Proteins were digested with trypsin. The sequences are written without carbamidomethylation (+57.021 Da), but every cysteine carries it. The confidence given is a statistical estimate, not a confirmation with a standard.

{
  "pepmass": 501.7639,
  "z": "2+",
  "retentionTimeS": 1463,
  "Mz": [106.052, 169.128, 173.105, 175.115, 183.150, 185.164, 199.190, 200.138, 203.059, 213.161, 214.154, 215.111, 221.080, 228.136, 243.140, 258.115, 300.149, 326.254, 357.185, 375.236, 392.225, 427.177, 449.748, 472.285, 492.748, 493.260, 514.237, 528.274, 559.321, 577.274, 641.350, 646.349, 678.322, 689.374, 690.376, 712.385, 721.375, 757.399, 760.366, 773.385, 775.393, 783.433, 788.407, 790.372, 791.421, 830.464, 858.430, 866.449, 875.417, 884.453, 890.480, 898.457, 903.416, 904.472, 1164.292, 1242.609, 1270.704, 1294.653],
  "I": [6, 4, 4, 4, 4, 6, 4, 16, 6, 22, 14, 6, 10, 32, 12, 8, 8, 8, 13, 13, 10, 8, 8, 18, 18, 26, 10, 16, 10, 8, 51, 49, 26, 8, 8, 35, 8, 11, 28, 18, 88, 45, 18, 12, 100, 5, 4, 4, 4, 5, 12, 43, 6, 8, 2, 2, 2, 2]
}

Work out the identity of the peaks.
375.236 -> y3 | 472.285 -> y4 | 559.321 -> y5 | 646.349 -> y6 | 775.393 -> y7 | 228.136 -> b2 | 427.177 -> b4-NH3 | 200.138 -> a2 | 493.260 -> parent-NH3++

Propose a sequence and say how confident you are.
NLESSPLSR
Probability: 99%

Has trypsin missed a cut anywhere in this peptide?
It has none.